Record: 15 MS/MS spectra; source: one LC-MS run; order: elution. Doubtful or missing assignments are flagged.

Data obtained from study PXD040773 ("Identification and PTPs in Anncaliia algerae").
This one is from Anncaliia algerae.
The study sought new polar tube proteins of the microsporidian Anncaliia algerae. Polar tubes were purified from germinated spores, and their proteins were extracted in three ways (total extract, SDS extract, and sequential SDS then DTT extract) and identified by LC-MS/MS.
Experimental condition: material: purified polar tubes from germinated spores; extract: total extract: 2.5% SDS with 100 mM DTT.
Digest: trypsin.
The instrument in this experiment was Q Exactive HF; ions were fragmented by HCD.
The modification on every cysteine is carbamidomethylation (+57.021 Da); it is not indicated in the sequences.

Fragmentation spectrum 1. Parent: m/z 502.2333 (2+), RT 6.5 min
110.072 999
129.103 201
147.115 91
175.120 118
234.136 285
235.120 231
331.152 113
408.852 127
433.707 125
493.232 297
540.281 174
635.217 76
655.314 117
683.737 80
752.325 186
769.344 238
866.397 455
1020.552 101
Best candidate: HPNDTTYR (good, 95%)
Modified residues: none | Matched intensity: 76% | Protein's organism: Anncaliia algerae | Neutral mass: 1002.452 Da | Residues whose order the peaks leave open: T5-Y7
Annotation: 110.072 [imm H]; 175.120 [y1]; 235.120 [b2]; 331.152 [b3-18]; 433.707 [y7(2+)]; 493.232 [prec-18(2+)]; 540.281 [y4]; 655.314 [y5]; 752.325 [y6-17]; 769.344 [y6]; 866.397 [y7]

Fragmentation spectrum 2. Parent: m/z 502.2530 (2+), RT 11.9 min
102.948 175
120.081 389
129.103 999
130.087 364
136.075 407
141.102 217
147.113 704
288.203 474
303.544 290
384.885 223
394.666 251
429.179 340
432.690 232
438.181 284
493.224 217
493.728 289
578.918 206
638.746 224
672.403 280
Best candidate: none found
Neutral mass: 1002.491 Da

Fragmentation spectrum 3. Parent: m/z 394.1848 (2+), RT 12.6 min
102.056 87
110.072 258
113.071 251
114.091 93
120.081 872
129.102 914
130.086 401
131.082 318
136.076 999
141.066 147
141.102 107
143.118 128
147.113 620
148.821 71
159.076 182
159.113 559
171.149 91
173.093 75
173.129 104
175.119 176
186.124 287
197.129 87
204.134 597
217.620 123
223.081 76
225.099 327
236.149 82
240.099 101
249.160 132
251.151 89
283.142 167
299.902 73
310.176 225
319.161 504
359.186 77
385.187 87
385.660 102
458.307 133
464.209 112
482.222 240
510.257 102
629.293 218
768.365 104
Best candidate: GTFYDGK (good, 90%)
Modified residues: none | Matched intensity: 61% | Protein's organism: Anncaliia algerae | Neutral mass: 786.355 Da | Residues whose order the peaks leave open: G1-T2
Annotation: 120.081 [imm F]; 129.102 [y1-18]; 130.086 [y1-17]; 131.082 [a2]; 136.076 [imm Y]; 141.066 [b2-18]; 147.113 [y1]; 159.076 [b2]; 186.124 [y2-18]; 204.134 [y2]; 319.161 [y3]; 464.209 [y4-18]; 482.222 [y4]; 629.293 [y5]

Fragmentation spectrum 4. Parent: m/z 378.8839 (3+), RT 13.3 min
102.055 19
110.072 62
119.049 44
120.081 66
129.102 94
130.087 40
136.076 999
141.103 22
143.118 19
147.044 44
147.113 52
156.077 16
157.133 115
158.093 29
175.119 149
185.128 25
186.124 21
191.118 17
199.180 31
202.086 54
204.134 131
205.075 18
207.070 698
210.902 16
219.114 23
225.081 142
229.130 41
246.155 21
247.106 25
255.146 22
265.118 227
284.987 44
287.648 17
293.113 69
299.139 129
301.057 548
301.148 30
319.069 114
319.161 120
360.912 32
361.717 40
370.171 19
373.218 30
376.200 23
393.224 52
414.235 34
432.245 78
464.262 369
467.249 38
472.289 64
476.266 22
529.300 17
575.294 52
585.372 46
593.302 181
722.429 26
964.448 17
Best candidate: ALNNHLVTPR (good, 90%)
Modified residues: none | Matched intensity: 13% | Protein's organism: Anncaliia algerae | Neutral mass: 1133.630 Da | Residues whose order the peaks leave open: A1-L2
Annotation: 110.072 [imm H]; 157.133 [a2]; 158.093 [y1-17]; 175.119 [y1]; 185.128 [b2]; 255.146 [y2-17]; 361.717 [y6(2+)]; 373.218 [y3]; 432.245 [b8(2+)]; 467.249 [y8-17(2+)]; 472.289 [y4]; 585.372 [y5]; 722.429 [y6]

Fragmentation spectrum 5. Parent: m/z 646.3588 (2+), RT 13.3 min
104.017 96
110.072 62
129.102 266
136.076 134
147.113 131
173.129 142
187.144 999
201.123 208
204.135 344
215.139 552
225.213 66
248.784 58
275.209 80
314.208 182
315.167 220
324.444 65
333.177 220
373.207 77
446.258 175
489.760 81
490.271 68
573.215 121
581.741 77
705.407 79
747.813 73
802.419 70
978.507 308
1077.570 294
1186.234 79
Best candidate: TIVSADSTELKK (good, 90%)
Modified residues: none | Matched intensity: 57% | Protein's organism: Anncaliia algerae | Neutral mass: 1290.703 Da | Residues whose order the peaks leave open: T1-I2, S4-D6, S7-L10
Annotation: 129.102 [y1-18]; 147.113 [y1]; 187.144 [a2]; 215.139 [b2]; 275.209 [y2]; 314.208 [b3]; 489.760 [y9(2+)]; 705.407 [y6]; 802.419 [y7-18]; 978.507 [y9]; 1077.570 [y10]

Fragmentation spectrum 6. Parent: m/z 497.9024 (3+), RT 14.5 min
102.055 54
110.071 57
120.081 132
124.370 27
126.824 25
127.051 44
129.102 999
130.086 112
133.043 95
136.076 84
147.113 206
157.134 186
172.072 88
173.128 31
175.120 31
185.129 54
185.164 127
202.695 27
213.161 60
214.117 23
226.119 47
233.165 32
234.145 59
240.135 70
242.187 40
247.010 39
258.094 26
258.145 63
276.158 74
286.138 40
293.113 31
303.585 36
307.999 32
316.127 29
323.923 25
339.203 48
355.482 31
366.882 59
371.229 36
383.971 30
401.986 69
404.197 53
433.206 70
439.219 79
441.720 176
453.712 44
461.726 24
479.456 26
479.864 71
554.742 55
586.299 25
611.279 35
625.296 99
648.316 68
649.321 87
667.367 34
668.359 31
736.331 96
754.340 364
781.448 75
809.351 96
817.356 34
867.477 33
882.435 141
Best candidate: GNVISDMKNEPCK (good, 90%)
Modified residues: only the fixed ones | Matched intensity: 34% | Protein's organism: Anncaliia algerae | Neutral mass: 1490.685 Da | Residues whose order the peaks leave open: G1-N2, S5-D6, M7-E10, P11-C12
Annotation: 102.055 [imm E]; 129.102 [y1-18]; 130.086 [y1-17]; 133.043 [imm C(cam)]; 147.113 [y1]; 172.072 [b2]; 404.197 [y3]; 453.712 [y7(2+)]; 554.742 [y9(2+)]; 611.279 [y10(2+)]

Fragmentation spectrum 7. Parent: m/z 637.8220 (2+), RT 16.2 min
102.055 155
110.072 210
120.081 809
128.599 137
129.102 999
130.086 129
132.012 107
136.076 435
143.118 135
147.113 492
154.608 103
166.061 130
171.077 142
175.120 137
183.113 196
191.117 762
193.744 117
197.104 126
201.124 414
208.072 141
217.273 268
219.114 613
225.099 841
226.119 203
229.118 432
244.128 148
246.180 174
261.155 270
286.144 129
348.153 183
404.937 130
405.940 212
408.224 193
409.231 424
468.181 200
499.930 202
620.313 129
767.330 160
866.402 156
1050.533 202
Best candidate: SHDQIADVYVK (good, 90%)
Modified residues: none | Matched intensity: 37% | Protein's organism: Anncaliia algerae | Neutral mass: 1273.629 Da | Residues whose order the peaks leave open: S1-H2, D3-Q4, I5-D7
Annotation: 110.072 [imm H]; 129.102 [y1-18]; 130.086 [y1-17]; 136.076 [imm Y]; 147.113 [y1]; 197.104 [a2]; 225.099 [b2]; 246.180 [y2]; 468.181 [b4]; 767.330 [b7]; 866.402 [b8]; 1050.533 [y9]

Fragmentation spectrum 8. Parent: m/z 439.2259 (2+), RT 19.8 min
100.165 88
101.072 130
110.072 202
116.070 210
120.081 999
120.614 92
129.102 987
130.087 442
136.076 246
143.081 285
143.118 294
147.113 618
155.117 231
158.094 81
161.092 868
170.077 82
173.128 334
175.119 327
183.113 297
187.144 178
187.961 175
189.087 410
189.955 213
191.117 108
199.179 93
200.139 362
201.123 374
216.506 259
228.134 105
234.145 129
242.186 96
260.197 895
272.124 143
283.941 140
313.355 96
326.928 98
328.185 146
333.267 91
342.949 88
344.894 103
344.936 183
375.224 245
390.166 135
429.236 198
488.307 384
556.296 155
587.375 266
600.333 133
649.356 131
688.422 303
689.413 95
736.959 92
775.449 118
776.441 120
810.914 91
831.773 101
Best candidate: no confident match
Neutral mass: 876.437 Da

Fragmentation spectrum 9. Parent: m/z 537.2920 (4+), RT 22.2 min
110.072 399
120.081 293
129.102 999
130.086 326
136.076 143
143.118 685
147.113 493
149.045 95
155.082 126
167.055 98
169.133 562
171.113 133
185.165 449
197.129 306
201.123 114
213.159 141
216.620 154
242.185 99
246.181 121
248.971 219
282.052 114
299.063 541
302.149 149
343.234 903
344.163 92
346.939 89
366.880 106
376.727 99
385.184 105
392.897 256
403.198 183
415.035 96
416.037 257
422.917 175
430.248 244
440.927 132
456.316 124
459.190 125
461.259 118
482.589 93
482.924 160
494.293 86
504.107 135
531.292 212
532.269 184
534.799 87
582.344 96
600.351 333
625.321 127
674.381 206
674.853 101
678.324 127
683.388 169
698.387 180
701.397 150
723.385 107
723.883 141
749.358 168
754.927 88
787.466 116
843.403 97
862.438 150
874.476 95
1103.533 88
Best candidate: GIKPGFTPVM(ox)DLGSHHIPVK (firm, 99%)
Modified residues: oxidation on M10 | Matched intensity: 51% | Protein's organism: Anncaliia algerae | Neutral mass: 2145.139 Da | Residues whose order the peaks leave open: G1-I2, K3-F6, M10-D11, L12-H16
Annotation: 110.072 [imm H]; 120.081 [imm F]; 129.102 [y1-18]; 130.086 [y1-17]; 143.118 [a2]; 147.113 [y1]; 171.113 [b2]; 246.181 [y2]; 302.149 [int PGF]; 343.234 [y3]; 344.163 [int PVM(ox)]; 403.198 [int PGFT]; 430.248 [int KPGF]; 456.316 [y4]; 459.190 [int PVM(ox)D]; 482.589 [y13(3+)]; 482.924 [y13(3+) M+1]; 494.293 [y9(2+)]; 582.344 [b6-18]; 600.351 [b6]; 625.321 [y11(2+)]; 674.853 [y12(2+)]; 683.388 [b7-18]; 701.397 [b7]; 723.385 [y13(2+)]; 723.883 [y13(2+) M+1]

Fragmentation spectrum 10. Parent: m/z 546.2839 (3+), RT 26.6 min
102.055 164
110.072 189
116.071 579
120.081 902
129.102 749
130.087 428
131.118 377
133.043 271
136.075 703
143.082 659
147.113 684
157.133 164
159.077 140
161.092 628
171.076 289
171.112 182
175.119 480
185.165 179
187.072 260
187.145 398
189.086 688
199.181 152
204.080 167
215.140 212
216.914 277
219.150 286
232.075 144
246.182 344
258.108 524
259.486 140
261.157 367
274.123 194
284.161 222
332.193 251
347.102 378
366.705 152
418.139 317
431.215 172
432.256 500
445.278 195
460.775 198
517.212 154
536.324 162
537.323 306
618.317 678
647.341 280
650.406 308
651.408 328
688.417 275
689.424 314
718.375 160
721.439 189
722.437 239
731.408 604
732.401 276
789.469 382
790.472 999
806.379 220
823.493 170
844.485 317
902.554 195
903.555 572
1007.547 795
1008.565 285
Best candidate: ICADAVYLIADKER (firm, 98%)
Modified residues: only the fixed ones | Matched intensity: 21% | Protein's organism: Anncaliia algerae | Neutral mass: 1635.830 Da | Residues whose order the peaks leave open: I1-C2, A3-V6, A10-D11, K12-E13
Annotation: 102.055 [imm E]; 133.043 [imm C(cam)]; 136.075 [imm Y]; 175.119 [y1]; 274.123 [b2]; 432.256 [y3]; 618.317 [y5]; 731.408 [y6]; 844.485 [y7]; 1007.547 [y8]

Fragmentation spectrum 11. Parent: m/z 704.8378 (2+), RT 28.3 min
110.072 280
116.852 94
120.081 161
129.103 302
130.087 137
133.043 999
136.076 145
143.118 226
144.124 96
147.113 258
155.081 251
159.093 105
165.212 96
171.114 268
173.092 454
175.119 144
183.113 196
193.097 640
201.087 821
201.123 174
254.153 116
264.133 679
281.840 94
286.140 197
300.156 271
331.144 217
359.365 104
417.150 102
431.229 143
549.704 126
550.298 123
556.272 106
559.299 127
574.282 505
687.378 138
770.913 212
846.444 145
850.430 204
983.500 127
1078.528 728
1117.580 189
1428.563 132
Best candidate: GLCPMTQADFIR (good, 90%)
Modified residues: only the fixed ones | Matched intensity: 29% | Protein's organism: Anncaliia algerae | Neutral mass: 1407.661 Da | Residues whose order the peaks leave open: G1-L2, P4-M5, T6-A8, D9-I11
Annotation: 120.081 [imm F]; 133.043 [imm C(cam)]; 143.118 [a2]; 171.114 [b2]; 175.119 [y1]; 331.144 [b3]; 550.298 [y4]; 850.430 [y7]; 1078.528 [y9]

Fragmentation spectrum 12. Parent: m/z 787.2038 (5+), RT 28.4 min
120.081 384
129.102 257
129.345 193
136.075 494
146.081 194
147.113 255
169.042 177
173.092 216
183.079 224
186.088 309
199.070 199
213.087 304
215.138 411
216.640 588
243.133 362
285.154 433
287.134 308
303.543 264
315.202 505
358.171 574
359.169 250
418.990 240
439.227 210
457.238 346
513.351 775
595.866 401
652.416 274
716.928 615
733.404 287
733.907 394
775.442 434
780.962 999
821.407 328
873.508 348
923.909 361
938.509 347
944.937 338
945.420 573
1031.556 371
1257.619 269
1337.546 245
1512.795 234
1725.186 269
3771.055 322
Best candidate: TANAVVDENGSIM(ox)IHTLEGAM(ox)NAQEIPIRPVDKPLR (good, 90%)
Modified residues: oxidation on M13 and oxidation on M21 | Matched intensity: 37% | Protein's organism: Anncaliia algerae | Neutral mass: 3930.983 Da | Residues whose order the peaks leave open: T1-A2, V6-M21, N22-A23, P27-D32, K33-R36
Annotation: 173.092 [b2]; 285.154 [int NAV]; 287.134 [b3]; 358.171 [b4]; 439.227 [b5-18]; 457.238 [b5]; 513.351 [y4]; 595.866 [y10(2+)]; 652.416 [y11(2+)]; 716.928 [y12(2+)]; 780.962 [y13(2+)]; 873.508 [y15(2+)]; 938.509 [y16-17(2+)]

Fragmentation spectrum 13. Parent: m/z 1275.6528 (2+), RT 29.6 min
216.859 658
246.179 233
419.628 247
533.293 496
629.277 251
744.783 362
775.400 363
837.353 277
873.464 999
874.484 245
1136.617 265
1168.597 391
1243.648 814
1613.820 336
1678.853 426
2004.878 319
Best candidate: VDSGFIRPGM(ox)QVVFQPSGVTGEVK (good, 90%)
Modified residues: oxidation on M10 | Matched intensity: 56% | Protein's organism: Anncaliia algerae | Neutral mass: 2549.291 Da | Residues whose order the peaks leave open: V1-D2, S3-R7, G9-Q15, P16-V19, T20-E22, V23-K24
Annotation: 246.179 [y2]; 533.293 [y5]; 775.400 [b7]; 873.464 [y9]; 1168.597 [y22(2+)]; 1243.648 [prec-64(2+)]; 1678.853 [y16]

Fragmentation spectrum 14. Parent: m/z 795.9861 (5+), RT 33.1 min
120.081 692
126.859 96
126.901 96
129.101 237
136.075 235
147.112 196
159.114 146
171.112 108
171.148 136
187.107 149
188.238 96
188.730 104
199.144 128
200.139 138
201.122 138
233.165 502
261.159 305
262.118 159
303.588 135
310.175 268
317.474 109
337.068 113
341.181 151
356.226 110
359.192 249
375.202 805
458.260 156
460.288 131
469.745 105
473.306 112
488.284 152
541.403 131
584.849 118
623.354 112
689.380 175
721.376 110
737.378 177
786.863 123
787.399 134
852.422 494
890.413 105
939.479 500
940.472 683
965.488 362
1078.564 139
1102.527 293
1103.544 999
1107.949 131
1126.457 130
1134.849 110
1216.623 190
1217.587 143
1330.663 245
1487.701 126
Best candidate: VSTAVVEPYNSVLHTHSTLDHSDCTFLLDNEAIYK (good, 90%)
Modified residues: only the fixed ones | Matched intensity: 26% | Protein's organism: Anncaliia algerae | Neutral mass: 3974.894 Da | Residues whose order the peaks leave open: V1-S2, T3-A4, V6-F26, L28-D29, N30-I33
Annotation: 120.081 [imm F]; 129.101 [y1-18]; 136.075 [imm Y]; 147.112 [y1]; 159.114 [a2]; 187.107 [b2]; 310.175 [y2]; 341.181 [b4-18]; 359.192 [b4]; 458.260 [b5]; 737.378 [y6]; 965.488 [y8]; 1078.564 [y9]

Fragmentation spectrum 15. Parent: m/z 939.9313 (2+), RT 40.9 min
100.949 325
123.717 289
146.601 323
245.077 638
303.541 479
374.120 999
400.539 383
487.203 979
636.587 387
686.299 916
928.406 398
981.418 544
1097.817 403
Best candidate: (ac)-SDEIQALVIDNGSGMCK (good, 90%)
Modified residues: acetylation on the N-terminus | Matched intensity: 58% | Protein's organism: Anncaliia algerae | Neutral mass: 1877.848 Da | Residues whose order the peaks leave open: S1-D2, Q5-A6, L7-V8, I9-K17
Annotation: 245.077 [b2]; 374.120 [b3]; 487.203 [b4]; 686.299 [b6]; 981.418 [y9]